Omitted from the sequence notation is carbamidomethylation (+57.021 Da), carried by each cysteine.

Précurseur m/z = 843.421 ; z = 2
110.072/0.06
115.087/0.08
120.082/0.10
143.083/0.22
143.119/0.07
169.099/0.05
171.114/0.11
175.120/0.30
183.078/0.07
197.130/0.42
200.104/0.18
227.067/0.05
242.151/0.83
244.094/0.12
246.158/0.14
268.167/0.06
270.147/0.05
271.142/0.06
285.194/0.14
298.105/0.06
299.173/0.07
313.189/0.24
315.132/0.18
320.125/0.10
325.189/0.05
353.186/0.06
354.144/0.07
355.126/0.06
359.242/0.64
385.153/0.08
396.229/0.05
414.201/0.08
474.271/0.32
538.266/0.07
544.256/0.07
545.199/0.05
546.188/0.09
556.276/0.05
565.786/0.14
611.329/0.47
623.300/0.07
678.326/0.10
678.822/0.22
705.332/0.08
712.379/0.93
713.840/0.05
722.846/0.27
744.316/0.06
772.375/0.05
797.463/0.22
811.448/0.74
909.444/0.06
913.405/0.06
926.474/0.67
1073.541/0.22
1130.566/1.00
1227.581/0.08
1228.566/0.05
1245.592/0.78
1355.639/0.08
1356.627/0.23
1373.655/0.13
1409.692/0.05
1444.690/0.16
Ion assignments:
110.072	H immonium
115.087	a2
120.082	F immonium
143.083	b2
143.119	int AV-CO
171.114	int AV
175.120	y1
200.104	int AQ
242.151	b3
244.094	int QD
246.158	y2
285.194	a4
299.173	int VAQ
313.189	b4
315.132	int AQD
320.125	int DGF
354.144	int THD
359.242	y3
414.201	int VAQD
474.271	y4
538.266	b6-H2O
556.276	b6
565.786	y10^2+
611.329	y5
623.300	y11^2+
678.326	y12-H2O^2+
678.822	y12-NH3^2+
712.379	y6
713.840	y13-H2O^2+
722.846	y13^2+
811.448	y7
909.444	y8-NH3
926.474	y8
1073.541	y9
1130.566	y10
1227.581	y11-H2O
1228.566	y11-NH3
1245.592	y11
1355.639	y12-H2O
1356.627	y12-NH3
1373.655	y12
1444.690	y13
Match: AAVAQDGFN[Deamidated]VTHDLAR
P(correct): 0.99
Calculated mass: 1684.8169 Da | Matched intensity: 85% | Cleavages seen: 14 of 15 | Taxon: Homo sapiens | Order not fixed by the main ion series: none

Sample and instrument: Derived from Homo sapiens. Frag. method: HCD.